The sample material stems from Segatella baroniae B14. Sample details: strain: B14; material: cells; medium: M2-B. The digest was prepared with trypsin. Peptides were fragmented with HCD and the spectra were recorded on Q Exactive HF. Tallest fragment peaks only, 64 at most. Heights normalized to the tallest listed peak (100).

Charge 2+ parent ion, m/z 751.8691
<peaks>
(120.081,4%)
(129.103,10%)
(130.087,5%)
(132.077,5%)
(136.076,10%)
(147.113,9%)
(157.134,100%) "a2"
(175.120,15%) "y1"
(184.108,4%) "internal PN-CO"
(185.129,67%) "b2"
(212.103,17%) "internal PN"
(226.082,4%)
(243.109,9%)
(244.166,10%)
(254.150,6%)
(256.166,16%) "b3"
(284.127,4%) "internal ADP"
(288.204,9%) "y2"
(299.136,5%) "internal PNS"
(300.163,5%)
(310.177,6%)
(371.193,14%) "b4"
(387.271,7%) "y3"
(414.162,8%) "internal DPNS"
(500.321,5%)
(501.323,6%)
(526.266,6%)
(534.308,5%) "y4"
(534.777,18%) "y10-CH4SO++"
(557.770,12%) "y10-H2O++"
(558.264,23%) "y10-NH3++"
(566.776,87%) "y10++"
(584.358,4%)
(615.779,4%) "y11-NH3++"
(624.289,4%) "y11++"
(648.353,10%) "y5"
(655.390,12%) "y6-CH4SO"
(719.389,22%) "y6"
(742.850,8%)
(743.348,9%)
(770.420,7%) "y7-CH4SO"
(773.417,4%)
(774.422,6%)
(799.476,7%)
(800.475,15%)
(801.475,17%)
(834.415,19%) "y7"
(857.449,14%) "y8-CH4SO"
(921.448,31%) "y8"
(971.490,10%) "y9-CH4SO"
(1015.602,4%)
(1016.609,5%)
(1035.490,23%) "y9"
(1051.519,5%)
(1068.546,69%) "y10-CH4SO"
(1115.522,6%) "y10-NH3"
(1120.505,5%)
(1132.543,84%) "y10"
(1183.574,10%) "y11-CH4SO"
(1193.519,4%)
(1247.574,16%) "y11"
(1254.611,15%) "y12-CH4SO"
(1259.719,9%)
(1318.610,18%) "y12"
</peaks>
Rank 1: AIADPNSDANM(+15.99)VLR
Conf.: confident
Formula: C61H103N19O23S
Monoisotopic mass: 1501.7195 Da
Explained intensity: 79%
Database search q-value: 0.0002
Source protein: Putative polysaccharide biosynthesis protein (PBR_1868, D8DUW5)
Residues: 740-753
Species: Segatella baroniae